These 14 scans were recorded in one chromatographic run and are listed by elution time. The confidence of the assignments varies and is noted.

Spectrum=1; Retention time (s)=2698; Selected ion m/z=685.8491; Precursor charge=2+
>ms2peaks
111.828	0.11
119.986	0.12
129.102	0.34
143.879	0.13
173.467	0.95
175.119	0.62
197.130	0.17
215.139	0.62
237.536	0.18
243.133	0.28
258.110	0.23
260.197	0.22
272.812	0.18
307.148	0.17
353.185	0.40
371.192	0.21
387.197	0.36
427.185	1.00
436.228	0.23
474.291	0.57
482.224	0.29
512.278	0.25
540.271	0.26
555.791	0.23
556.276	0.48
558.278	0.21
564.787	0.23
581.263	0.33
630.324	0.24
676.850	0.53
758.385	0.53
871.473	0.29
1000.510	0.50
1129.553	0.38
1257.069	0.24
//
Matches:
1) EIQELQS(fo)KPDR (confidence 85%)
Elemental formula: C57H95N17O22; Protein match: Afadin (AFDN, P55196); Precursor neutral mass: 1369.684 Da; Stretches of unproven order: E1-I2, S7-K8, P9-D10
Ion assignments: y1 at 175.119, y3 at 387.197, y5 at 630.324, y6 at 758.385, y7 at 871.473, y7++ at 436.228, y8 at 1000.510, y9++ at 564.787, b2 at 243.133, b3 at 371.192, y5-NH3++ at 307.148, y9-H2O++ at 555.791, y9-NH3++ at 556.276, b3-H2O at 353.185, b4-H2O at 482.224, a2 at 215.139, precursor-H2O++ at 676.850, int QE at 258.110

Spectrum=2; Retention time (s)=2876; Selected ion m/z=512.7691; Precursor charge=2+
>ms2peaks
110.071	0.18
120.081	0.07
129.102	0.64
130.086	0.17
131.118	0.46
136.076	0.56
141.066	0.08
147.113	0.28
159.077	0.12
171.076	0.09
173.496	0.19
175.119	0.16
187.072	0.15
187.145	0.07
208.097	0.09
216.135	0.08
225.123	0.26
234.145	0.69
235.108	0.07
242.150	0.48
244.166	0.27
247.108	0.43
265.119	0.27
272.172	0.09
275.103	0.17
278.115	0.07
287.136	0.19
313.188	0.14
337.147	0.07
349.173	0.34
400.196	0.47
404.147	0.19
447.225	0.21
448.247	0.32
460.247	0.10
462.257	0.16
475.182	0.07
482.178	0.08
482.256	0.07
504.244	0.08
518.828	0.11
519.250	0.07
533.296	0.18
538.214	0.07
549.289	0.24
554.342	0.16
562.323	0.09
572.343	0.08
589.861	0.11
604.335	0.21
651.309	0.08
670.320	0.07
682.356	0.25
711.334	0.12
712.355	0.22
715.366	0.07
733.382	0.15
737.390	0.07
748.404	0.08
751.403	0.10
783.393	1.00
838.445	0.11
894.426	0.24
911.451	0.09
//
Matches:
1) LQAYTS(fo)VSK (confidence 85%)
Elemental formula: C45H73N11O16; Protein match: Nck-associated protein 1 (NCKAP1, Q9Y2A7); Precursor neutral mass: 1023.524 Da; Stretches of unproven order: S6-V7
Ion assignments: y1 at 147.113, y2 at 234.145, y4 at 448.247, y5 at 549.289, y6 at 712.355, y7 at 783.393, y8 at 911.451, b2 at 242.150, b3 at 313.188, y1-H2O at 129.102, y1-NH3 at 130.086, y2-H2O at 216.135, y8-NH3 at 894.426, y8-H2O++ at 447.225, b2-NH3 at 225.123, immonium Y at 136.076

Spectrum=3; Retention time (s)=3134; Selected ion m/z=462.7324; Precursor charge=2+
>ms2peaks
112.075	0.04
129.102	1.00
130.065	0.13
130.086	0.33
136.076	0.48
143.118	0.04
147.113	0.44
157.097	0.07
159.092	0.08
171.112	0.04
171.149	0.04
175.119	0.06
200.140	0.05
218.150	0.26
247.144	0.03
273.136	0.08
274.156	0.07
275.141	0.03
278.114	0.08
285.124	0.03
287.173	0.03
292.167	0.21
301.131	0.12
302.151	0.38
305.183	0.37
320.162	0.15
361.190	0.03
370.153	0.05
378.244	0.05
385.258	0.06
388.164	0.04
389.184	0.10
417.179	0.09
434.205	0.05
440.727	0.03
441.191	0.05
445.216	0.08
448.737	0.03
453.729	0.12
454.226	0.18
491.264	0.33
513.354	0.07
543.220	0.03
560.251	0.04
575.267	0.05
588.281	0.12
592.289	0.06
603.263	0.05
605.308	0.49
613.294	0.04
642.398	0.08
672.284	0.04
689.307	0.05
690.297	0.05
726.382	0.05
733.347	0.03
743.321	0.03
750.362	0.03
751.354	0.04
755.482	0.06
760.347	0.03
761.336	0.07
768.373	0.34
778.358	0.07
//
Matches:
1) (fo)-KYNWSAK (confidence 90%)
Elemental formula: C43H61N11O12; Protein match: Large ribosomal subunit protein eL37 (RPL37, P61927); Precursor neutral mass: 923.450 Da; Stretches of unproven order: none
Ion assignments: y1 at 147.113, y2 at 218.150, y3 at 305.183, y4 at 491.264, y5 at 605.308, y6 at 768.373, b1 at 157.097, b2 at 320.162, b3 at 434.205, b6 at 778.358, y1-NH3 at 130.086, y2-H2O at 200.140, y3-H2O at 287.173, y5-NH3 at 588.281, y6-H2O at 750.362, y6-NH3 at 751.354, b2-H2O at 302.151, b3-NH3 at 417.179, b4-NH3 at 603.263, b5-H2O at 689.307, b5-NH3 at 690.297, b6-H2O at 760.347, b6-NH3 at 761.336, a1 at 129.102, a2 at 292.167, precursor-H2O++ at 453.729, precursor-NH3++ at 454.226, int NW-CO at 273.136, int YN at 278.114, int NW at 301.131, int NWS-H2O at 370.153, int NWS at 388.164, immonium Y at 136.076, immonium W at 159.092

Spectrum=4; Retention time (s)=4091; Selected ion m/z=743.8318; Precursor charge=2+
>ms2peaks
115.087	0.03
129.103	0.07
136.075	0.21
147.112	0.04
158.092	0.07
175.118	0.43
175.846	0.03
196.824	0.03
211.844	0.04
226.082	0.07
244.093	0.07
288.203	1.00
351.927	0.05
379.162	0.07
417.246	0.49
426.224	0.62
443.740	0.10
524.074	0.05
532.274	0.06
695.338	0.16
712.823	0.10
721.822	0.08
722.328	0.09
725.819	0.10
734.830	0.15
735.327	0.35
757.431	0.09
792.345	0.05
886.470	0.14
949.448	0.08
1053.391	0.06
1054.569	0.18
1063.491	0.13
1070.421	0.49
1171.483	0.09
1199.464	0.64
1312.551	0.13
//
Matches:
1) (fo)-TNYNDRYDEIR (confidence 85%)
Elemental formula: C62H91N19O24; Protein match: Large ribosomal subunit protein eL8 (RPL7A, P62424); Precursor neutral mass: 1485.649 Da; Stretches of unproven order: T1-N2, Y3-D5
Ion assignments: y1 at 175.118, y2 at 288.203, y3 at 417.246, y4 at 532.274, y5 at 695.338, y6++ at 426.224, b2 at 244.093, b8 at 1070.421, b9 at 1199.464, b10 at 1312.551, y1-NH3 at 158.092, y7-NH3 at 949.448, y8-NH3 at 1063.491, b2-H2O at 226.082, b8-NH3 at 1053.391, a3 at 379.162, precursor-H2O++ at 734.830, precursor-NH3++ at 735.327, immonium Y at 136.075

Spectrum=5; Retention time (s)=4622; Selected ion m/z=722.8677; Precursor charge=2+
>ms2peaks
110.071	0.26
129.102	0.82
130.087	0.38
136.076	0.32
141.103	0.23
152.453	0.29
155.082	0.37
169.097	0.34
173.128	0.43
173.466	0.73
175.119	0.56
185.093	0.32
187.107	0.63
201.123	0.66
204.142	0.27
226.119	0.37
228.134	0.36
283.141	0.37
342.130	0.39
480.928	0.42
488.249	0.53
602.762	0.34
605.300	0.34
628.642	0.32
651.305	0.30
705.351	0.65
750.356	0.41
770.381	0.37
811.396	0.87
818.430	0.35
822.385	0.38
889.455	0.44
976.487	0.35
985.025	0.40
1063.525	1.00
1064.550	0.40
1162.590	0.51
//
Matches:
1) GPQVSSALNLDTS(fo)K (confidence 65%)
2) GPQVSSALNLDT(fo)SK (confidence 25%)
The site of the modification is ambiguous.
Protein match: Neuroblast differentiation-associated protein AHNAK (AHNAK, Q09666); Precursor neutral mass: 1443.721 Da
Ion assignments (best match): y6 at 705.351, y7 at 818.430, y8 at 889.455, y9 at 976.487, y10 at 1063.525, y11 at 1162.590, b2 at 155.082, b3 at 283.141, y1-H2O at 129.102, y1-NH3 at 130.087, b11-H2O at 1064.550

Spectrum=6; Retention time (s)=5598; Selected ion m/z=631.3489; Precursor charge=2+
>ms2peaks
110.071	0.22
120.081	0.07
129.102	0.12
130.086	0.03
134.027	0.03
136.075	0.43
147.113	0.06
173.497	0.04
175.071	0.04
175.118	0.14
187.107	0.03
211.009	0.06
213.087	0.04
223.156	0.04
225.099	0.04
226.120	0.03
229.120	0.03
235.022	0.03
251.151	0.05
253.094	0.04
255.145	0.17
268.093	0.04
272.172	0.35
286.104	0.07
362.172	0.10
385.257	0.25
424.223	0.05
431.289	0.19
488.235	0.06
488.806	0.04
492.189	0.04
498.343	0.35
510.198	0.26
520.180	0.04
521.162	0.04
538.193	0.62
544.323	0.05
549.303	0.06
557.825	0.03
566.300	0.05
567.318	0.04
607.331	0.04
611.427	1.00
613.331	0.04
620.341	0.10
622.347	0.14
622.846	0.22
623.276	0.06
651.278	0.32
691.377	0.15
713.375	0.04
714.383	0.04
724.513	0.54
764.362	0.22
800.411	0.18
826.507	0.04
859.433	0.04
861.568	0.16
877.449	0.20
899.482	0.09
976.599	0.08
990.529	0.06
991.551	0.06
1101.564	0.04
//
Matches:
1) (fo)-EQDHIIIIPR (confidence 85%)
Elemental formula: C56H92N16O17; Protein match: Gamma-adducin (ADD3, Q9UEY8); Precursor neutral mass: 1260.683 Da; Stretches of unproven order: E1-Q2
Ion assignments: y1 at 175.118, y2 at 272.172, y3 at 385.257, y4 at 498.343, y5 at 611.427, y6 at 724.513, y7 at 861.568, y7++ at 431.289, y8 at 976.599, y8++ at 488.806, b2 at 286.104, b4 at 538.193, b5 at 651.278, b6 at 764.362, b7 at 877.449, b8 at 990.529, y2-NH3 at 255.145, y9-NH3++ at 544.323, b2-H2O at 268.093, b4-H2O at 520.180, b4-NH3 at 521.162, b7-H2O at 859.433, a4 at 510.198, precursor-H2O++ at 622.347, precursor-NH3++ at 622.846, int HI-CO at 223.156, int DH-CO at 225.099, int HI at 251.151, int DH at 253.094, immonium H at 110.071

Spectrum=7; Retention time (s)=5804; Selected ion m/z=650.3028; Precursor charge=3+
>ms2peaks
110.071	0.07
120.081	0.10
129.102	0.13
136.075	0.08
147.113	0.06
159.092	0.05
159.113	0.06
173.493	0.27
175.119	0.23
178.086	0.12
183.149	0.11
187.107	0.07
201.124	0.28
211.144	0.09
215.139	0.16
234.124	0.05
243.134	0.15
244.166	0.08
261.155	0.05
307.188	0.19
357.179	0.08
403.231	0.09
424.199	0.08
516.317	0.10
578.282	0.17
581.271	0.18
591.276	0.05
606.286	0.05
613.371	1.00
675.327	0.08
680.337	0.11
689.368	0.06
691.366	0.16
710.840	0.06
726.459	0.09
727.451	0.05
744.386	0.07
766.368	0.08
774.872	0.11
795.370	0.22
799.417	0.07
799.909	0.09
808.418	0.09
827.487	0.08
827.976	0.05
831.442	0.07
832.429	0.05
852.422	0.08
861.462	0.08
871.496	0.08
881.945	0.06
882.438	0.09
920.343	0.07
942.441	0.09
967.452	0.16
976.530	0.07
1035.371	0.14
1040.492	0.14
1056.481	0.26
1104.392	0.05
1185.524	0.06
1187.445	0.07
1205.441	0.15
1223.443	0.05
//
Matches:
1) (fo)-SQSSHSYDDSTLPLIDR (confidence 45%)
2) S(fo)QSSHSYDDSTLPLIDR (confidence 15%)
3) SQS(fo)SHSYDDSTLPLIDR (confidence 15%)
4) SQSS(fo)HSYDDSTLPLIDR (confidence 15%)
The site of the modification is ambiguous.
Protein match: Catenin delta-1 (CTNND1, O60716); Precursor neutral mass: 1947.887 Da
Ion assignments (best match): y1 at 175.119, y3 at 403.231, y4 at 516.317, y5 at 613.371, y5++ at 307.188, y6 at 726.459, y7 at 827.487, y13++ at 766.368, b8 at 920.343, b9 at 1035.371, b11 at 1223.443, b10-H2O at 1104.392, b11-H2O at 1205.441, immonium H at 110.071, immonium Y at 136.075

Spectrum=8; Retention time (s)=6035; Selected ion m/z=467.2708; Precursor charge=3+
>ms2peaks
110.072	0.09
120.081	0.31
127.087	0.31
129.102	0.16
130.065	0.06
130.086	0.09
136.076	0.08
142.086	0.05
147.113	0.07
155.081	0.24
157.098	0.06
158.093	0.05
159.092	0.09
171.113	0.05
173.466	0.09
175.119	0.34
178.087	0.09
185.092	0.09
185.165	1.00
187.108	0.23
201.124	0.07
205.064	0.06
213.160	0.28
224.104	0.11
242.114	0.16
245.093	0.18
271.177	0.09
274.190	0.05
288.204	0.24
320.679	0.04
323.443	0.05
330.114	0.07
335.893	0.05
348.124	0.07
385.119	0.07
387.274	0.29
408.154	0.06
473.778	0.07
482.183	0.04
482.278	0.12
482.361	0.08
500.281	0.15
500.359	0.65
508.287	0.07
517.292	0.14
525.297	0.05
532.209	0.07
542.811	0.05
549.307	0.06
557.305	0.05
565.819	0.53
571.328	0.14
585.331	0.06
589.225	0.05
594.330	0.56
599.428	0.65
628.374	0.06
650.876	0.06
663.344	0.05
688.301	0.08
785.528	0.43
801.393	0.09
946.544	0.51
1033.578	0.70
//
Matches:
1) VLGPSC(cm)K(cm)VLVLR (confidence 75%)
Precursor neutral mass: 1398.791 Da
Ion assignments: y1 at 175.119, y2 at 288.204, y3 at 387.274, y4 at 500.359, y5 at 599.428, y6 at 785.528, y7 at 946.544, y7++ at 473.778, y8 at 1033.578, y8++ at 517.292, y9++ at 565.819, y10++ at 594.330, y11++ at 650.876, b2 at 213.160, b7 at 801.393, y1-NH3 at 158.093, y2-NH3 at 271.177, y8-H2O++ at 508.287, y9-NH3++ at 557.305, a2 at 185.165, int GP-CO at 127.087, int GP at 155.081, int PS-CO at 157.098, int LG at 171.113, int PS at 185.092, int GPS-H2O at 224.104, int GPS at 242.114, int C(cm)K(cm) at 348.124, int PSC(cm)K(cm) at 532.209

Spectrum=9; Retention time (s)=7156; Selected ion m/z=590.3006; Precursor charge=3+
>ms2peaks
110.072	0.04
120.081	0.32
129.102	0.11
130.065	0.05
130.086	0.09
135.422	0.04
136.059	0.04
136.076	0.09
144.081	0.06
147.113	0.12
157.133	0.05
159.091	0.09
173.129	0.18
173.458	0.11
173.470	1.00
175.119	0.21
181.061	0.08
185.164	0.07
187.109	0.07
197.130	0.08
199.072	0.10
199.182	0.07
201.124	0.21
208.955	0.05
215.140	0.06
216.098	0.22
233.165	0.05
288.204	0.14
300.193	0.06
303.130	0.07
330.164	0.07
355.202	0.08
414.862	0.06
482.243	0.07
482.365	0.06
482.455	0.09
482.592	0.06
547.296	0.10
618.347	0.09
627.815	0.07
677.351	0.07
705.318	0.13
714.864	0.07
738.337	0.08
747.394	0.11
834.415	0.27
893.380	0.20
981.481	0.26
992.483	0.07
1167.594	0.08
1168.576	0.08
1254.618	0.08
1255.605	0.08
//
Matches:
1) SQSIVSSVFSEAWK(cm)R (confidence 75%)
Precursor neutral mass: 1767.880 Da
Ion assignments: y1 at 175.119, y3 at 547.296, y4 at 618.347, y5 at 747.394, y6 at 834.415, y7 at 981.481, y9 at 1167.594, y10 at 1254.618, y10++ at 627.815, y11++ at 677.351, b2 at 216.098, b3 at 303.130, y7-H2O++ at 482.243, b2-NH3 at 199.072, int SIV at 300.193, immonium F at 120.081, immonium W at 159.091

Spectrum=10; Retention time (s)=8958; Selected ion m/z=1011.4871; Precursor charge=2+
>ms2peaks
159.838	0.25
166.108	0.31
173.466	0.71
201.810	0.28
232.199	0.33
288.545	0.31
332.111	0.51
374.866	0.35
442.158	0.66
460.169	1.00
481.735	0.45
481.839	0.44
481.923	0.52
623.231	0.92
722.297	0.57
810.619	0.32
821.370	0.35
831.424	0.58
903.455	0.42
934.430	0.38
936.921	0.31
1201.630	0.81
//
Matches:
1) (fo)-DTSQYVVGELAALENEQK (confidence 40%)
Precursor neutral mass: 2020.960 Da
Ion assignments: y7 at 831.424, b3 at 332.111, b4 at 460.169, b5 at 623.231, b6 at 722.297, b7 at 821.370, b4-H2O at 442.158

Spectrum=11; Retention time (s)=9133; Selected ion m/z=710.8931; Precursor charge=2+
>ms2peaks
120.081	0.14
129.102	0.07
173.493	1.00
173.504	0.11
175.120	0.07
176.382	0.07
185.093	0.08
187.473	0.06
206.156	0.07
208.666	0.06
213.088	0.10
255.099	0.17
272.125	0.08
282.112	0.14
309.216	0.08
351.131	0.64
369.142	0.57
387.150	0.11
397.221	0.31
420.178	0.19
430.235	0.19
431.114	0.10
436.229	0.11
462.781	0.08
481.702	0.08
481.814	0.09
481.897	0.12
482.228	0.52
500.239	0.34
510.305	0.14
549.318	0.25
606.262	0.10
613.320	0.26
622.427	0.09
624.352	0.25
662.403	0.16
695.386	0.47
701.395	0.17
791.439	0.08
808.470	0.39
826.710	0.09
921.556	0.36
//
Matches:
1) (fo)-SPSSLLIANLHLQ (confidence 65%)
2) SPSS(fo)LLIANLHLQ (confidence 10%)
3) SPS(fo)SLLIANLHLQ (confidence 5%)
The site of the modification is ambiguous.
Protein match: Protein FAM91A1 (FAM91A1, Q658Y4); Precursor neutral mass: 1419.772 Da
Ion assignments (best match): y3 at 397.221, y4 at 510.305, y5 at 624.352, y6 at 695.386, y7 at 808.470, y8 at 921.556, b2 at 213.088, b4 at 387.150, b5 at 500.239, b6 at 613.320, y7-NH3 at 791.439, b3-H2O at 282.112, b4-H2O at 369.142, b5-H2O at 482.228, a2 at 185.093, a3 at 272.125, int ANLH at 436.229

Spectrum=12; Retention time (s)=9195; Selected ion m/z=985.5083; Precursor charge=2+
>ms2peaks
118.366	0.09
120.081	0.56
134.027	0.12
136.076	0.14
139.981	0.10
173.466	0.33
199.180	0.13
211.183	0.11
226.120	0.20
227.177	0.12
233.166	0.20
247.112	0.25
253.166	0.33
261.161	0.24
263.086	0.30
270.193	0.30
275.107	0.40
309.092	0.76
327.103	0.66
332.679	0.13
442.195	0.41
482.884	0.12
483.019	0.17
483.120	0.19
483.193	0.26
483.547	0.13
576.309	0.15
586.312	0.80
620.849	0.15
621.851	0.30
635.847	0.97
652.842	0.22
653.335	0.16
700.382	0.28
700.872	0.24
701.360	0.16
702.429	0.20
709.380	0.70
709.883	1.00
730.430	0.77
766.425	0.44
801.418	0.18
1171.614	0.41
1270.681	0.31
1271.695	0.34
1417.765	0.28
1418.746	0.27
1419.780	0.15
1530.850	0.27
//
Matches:
1) LRPLSYPQTDVFLIC(cm)F (confidence 90%)
Elemental formula: C93H140N20O25S; Precursor neutral mass: 1969.002 Da; Stretches of unproven order: L1-R2, P3-Y6, P7-D10, C15-F16
Ion assignments: y2 at 327.103, b2 at 270.193, b6 at 730.430, b10 at 1171.614, b10++ at 586.312, b11 at 1270.681, b11++ at 635.847, b12 at 1417.765, b12++ at 709.380, b13 at 1530.850, y2-H2O at 309.092, b2-NH3 at 253.166, b12-H2O++ at 700.382, b12-NH3++ at 700.872, a6 at 702.429, int LI-CO at 199.180, int PQ at 226.120, int LI at 227.177, int FL-CO at 233.166, int IC(cm)-CO at 247.112, int FL at 261.161, int IC(cm) at 275.107, int PQTD at 442.195, immonium F at 120.081, immonium Y at 136.076, b12++ M+1 at 709.883, b11 M+1 at 1271.695

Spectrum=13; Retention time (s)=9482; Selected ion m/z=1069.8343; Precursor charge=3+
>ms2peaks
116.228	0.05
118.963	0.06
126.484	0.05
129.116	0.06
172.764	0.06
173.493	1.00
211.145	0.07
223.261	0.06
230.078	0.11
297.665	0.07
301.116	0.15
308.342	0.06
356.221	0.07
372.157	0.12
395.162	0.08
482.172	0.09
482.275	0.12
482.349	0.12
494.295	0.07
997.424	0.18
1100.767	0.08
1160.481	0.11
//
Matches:
1) DNAAVDGISLHLQDIC(cm)PLLYSTDDAIC(cm)SK picked at isotope +1 (confidence 60%)
Precursor neutral mass: 3206.481 Da (M+1 peak)
Ion assignments: y3 at 395.162, y9 at 997.424, y10 at 1160.481, b2 at 230.078, b3 at 301.116, b4 at 372.157

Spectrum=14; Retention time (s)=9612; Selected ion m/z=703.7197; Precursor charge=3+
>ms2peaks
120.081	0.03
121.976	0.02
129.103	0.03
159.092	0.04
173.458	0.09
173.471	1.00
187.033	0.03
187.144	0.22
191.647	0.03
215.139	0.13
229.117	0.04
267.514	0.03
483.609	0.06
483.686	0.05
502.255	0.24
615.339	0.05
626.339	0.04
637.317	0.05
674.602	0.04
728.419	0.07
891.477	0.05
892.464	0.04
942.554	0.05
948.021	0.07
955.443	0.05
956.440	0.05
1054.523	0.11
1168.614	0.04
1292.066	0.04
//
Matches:
1) TLLSFAQGDVITLLIPEEK with a sodium ion in place of a proton (+21.982 Da); the site is not settled (confidence 40%)
Precursor neutral mass: 2108.137 Da
Ion assignments: y4 at 502.255, y5 at 615.339, y6 at 728.419, y8 at 942.554, y16++ at 891.477, y17++ at 948.021, b2 at 215.139, b9 at 955.443, b10 at 1054.523, y1-H2O at 129.103, a2 at 187.144, immonium F at 120.081, b9 M+1 at 956.440

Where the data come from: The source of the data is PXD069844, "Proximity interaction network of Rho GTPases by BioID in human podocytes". Species: Homo sapiens. Sample conditions: material: immortalized podocytes, streptavidin pulldown; treatment: BioID bait Rac1; genotype: nucleotide-free mutant. The peptides come from proteins digested with trypsin. The instrument in this experiment was Orbitrap Fusion.